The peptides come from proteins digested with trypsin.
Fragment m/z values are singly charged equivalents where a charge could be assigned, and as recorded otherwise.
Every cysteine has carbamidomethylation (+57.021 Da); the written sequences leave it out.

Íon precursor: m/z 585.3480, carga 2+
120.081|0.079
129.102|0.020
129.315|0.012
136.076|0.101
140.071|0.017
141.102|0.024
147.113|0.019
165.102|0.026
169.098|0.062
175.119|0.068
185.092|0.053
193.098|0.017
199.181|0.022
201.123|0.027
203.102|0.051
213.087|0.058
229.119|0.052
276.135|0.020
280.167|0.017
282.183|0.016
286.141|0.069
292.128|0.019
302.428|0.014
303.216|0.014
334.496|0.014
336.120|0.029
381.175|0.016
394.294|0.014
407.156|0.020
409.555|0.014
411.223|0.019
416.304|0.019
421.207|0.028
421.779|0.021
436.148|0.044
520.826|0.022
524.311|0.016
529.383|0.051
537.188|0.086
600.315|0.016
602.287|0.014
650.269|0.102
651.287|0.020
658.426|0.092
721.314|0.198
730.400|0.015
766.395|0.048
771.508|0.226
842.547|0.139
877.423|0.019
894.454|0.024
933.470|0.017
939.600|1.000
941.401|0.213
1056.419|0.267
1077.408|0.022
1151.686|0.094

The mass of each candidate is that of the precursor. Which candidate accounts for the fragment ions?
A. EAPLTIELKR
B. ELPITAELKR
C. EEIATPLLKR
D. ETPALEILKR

D

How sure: 99%
What each peak is:
141.102,internal PA-CO
169.098,internal PA
175.119,y1
203.102,a2
213.087,b2-H2O
282.183,internal PAL
303.216,y2
381.175,b4-H2O
411.223,internal PALE
416.304,y3
421.779,y7(2+)
520.826,y9(2+)
524.311,internal PALEI
529.383,y4
658.426,y5
771.508,y6
842.547,y7
939.600,y8